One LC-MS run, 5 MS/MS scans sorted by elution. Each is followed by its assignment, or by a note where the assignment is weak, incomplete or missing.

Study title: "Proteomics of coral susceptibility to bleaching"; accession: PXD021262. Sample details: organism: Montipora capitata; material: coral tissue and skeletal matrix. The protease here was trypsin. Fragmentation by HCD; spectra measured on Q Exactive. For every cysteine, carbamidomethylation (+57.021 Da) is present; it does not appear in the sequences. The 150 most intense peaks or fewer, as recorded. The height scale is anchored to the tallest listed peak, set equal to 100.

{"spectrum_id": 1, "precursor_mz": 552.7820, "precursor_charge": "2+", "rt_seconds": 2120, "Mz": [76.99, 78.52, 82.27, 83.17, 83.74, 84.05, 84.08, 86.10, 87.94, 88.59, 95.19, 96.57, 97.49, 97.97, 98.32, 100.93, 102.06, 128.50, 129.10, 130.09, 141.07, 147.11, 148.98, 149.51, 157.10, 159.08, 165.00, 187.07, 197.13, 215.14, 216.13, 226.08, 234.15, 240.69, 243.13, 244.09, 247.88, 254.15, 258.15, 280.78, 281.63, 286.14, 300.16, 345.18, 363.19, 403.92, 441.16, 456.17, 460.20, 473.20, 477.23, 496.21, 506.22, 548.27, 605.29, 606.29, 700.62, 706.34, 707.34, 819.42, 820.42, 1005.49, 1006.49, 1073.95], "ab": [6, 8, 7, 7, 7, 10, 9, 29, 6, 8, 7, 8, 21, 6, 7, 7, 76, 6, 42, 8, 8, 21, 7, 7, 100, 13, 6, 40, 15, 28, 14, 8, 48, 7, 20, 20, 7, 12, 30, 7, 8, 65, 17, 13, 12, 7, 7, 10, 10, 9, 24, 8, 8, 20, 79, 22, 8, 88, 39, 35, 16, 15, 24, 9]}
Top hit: no confident match

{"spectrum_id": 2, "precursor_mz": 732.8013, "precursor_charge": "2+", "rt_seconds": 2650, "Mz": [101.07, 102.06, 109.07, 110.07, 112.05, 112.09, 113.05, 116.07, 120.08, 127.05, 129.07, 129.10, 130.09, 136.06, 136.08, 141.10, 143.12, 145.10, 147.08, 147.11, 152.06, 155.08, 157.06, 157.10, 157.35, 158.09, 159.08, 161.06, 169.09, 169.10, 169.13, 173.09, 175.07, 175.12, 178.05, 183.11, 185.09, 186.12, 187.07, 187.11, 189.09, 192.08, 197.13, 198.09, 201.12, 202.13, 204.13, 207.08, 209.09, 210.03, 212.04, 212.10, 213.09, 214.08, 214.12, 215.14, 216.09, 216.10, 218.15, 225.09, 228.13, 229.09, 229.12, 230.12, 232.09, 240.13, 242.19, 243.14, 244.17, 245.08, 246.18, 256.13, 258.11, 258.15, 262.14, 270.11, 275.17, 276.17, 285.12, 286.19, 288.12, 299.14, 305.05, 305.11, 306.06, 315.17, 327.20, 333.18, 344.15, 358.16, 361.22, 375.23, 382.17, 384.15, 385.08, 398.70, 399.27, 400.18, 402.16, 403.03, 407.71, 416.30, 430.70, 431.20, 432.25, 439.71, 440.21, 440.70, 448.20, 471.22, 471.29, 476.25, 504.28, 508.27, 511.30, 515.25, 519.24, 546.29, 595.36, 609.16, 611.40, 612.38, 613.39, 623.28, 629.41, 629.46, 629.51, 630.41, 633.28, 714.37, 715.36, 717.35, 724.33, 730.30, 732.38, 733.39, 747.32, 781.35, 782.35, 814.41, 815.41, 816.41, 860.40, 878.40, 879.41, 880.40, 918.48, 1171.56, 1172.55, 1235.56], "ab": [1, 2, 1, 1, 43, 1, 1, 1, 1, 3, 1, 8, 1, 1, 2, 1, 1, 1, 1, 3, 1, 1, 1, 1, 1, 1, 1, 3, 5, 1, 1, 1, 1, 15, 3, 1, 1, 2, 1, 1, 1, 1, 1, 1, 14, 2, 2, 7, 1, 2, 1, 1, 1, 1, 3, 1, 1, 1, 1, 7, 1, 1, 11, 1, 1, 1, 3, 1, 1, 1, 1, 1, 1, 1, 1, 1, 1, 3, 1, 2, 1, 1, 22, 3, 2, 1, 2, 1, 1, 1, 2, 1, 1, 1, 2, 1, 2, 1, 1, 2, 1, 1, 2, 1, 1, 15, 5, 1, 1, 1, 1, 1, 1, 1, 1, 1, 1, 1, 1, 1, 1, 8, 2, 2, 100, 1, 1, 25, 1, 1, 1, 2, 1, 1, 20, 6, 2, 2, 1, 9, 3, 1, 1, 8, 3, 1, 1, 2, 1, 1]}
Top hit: unassigned

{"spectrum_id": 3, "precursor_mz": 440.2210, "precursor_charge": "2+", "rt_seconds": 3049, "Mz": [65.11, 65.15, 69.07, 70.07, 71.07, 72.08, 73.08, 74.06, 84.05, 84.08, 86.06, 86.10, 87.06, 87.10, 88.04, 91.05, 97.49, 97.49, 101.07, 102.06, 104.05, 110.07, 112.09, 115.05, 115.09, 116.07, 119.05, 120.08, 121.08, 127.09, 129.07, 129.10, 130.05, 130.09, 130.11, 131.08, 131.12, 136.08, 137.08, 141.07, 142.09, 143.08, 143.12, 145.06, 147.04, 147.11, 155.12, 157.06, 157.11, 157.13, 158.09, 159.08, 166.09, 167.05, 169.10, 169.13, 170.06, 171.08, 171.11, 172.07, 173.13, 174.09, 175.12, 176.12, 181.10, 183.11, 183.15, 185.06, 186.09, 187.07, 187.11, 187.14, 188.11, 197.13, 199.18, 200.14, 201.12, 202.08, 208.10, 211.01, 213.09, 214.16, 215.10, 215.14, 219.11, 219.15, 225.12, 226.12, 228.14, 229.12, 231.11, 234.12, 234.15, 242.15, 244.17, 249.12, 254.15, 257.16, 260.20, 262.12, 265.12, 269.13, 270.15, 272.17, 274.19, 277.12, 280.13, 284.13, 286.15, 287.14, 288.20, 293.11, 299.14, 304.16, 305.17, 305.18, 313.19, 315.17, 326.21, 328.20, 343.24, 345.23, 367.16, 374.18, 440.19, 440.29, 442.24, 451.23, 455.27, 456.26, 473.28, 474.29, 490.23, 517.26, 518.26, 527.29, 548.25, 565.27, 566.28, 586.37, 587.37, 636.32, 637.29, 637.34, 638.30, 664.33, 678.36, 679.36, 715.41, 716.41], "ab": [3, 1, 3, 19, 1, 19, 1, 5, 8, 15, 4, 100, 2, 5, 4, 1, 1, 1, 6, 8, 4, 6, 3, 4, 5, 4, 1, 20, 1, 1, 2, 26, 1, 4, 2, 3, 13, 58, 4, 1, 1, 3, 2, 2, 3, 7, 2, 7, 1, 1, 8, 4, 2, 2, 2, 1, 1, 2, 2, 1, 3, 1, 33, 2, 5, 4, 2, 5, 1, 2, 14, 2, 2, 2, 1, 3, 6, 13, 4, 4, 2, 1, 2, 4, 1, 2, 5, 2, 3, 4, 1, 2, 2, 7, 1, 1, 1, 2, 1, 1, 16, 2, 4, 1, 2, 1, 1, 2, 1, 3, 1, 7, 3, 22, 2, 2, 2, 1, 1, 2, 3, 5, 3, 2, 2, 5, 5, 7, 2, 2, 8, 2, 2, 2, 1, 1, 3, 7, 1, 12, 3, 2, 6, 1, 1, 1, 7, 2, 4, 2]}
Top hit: NSINFER (more likely than not, 80%)
Assigned peaks: 175.12: y1, 304.16: y2, 451.23: y3, 565.27: y4, 678.36: y5, 202.08: b2, 315.17: b3, 157.11: y1-H2O, 158.09: y1-NH3, 286.15: y2-H2O, 287.14: y2-NH3, 548.25: y4-NH3, 185.06: b2-NH3, 87.06: a1, 174.09: a2, 84.05: immonium E-H2O, 86.10: immonium L/I, 102.06: immonium E, 112.09: immonium R-NH3, 120.08: immonium F, 87.10: immonium L/I 13C, 121.08: immonium F 13C, 176.12: y1 13C, 305.17: y2 13C, 566.28: y4 13C, 679.36: y5 13C

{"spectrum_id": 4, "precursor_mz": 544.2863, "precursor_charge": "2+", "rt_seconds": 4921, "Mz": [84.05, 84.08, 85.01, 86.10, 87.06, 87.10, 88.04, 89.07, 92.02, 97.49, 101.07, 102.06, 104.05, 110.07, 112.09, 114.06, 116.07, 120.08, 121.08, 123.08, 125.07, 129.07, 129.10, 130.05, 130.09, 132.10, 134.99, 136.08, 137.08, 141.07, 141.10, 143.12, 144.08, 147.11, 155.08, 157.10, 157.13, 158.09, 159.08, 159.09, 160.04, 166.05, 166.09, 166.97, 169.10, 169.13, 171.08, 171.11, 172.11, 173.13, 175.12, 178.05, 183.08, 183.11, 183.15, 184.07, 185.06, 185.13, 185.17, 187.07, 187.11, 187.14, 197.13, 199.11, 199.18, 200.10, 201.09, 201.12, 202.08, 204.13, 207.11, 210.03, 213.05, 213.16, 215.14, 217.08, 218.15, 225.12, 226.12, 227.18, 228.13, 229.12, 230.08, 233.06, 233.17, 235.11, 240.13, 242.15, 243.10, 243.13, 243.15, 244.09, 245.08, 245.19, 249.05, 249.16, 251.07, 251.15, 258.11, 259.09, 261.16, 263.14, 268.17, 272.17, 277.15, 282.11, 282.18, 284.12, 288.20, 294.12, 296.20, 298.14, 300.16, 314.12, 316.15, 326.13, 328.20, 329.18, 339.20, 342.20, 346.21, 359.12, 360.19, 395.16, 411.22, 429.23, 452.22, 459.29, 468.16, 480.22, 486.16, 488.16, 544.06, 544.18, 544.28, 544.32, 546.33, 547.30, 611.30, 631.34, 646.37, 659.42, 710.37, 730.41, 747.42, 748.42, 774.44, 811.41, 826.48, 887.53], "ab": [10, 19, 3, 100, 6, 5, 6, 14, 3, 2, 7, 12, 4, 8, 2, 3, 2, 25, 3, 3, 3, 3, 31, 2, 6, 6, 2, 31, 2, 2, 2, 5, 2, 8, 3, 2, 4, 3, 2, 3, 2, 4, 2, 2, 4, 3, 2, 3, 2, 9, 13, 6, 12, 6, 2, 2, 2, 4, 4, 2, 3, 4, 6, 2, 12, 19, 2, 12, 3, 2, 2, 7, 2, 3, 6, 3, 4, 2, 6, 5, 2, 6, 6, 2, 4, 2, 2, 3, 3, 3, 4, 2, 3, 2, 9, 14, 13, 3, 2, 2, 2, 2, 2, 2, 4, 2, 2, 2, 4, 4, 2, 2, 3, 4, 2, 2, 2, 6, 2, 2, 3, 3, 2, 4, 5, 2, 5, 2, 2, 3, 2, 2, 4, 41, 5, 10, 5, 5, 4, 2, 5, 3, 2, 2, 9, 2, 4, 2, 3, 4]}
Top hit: no peptide assigned

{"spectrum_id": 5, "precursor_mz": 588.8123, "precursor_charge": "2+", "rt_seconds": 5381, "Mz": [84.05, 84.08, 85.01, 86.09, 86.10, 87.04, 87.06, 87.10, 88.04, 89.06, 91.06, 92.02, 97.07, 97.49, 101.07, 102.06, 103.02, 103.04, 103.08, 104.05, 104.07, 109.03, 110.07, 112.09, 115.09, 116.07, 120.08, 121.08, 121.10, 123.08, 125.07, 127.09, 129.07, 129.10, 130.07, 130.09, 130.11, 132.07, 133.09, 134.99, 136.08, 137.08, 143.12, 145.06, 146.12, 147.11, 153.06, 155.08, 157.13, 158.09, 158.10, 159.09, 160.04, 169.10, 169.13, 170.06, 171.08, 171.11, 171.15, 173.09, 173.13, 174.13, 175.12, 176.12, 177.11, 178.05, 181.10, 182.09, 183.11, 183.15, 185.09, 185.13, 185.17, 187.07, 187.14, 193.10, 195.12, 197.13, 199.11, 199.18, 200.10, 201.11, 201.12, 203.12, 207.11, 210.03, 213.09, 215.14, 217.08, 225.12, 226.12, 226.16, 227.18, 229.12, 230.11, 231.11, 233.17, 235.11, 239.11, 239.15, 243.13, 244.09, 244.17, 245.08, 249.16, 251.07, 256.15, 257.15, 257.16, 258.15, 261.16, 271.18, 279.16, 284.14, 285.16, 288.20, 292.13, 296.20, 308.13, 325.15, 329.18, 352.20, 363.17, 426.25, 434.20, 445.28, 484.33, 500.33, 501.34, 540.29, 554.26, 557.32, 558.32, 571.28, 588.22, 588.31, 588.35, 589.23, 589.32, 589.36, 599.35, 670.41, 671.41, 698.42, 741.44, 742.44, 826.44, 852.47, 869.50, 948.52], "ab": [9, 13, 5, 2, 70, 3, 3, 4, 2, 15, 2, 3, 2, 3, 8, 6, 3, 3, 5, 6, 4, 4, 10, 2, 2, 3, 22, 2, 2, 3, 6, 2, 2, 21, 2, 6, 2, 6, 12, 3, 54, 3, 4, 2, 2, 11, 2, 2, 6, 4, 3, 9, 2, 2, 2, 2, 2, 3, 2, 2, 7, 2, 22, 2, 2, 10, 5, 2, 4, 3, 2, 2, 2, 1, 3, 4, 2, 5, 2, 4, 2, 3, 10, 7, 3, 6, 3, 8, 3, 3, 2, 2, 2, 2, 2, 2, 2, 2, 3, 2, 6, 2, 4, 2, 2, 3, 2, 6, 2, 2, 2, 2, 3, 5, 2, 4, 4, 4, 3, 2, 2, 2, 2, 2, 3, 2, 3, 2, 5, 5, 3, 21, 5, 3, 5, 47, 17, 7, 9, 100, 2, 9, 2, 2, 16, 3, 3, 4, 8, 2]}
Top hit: SGYQALPWVR (highly likely, 85%)
Mods: none
Chemical formula: C55H81N15O14
Calculated monoisotopic mass: 1175.6087 Da
Bonds covered: 6 of 9
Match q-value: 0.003
Assigned peaks: 175.12: y1, 557.32: y4, 670.41: y5, 741.44: y6, 869.50: y7, 145.06: b2, 308.13: b3, 158.09: y1-NH3, 257.16: y2-NH3, 540.29: y4-NH3, 852.47: y7-NH3, 363.17: YQA internal, 84.05: immonium Q-NH3, 86.10: immonium L/I, 101.07: immonium Q, 112.09: immonium R-NH3, 136.08: immonium Y, 159.09: immonium W, 87.10: immonium L/I 13C, 137.08: immonium Y 13C, 176.12: y1 13C, 558.32: y4 13C, 671.41: y5 13C, 742.44: y6 13C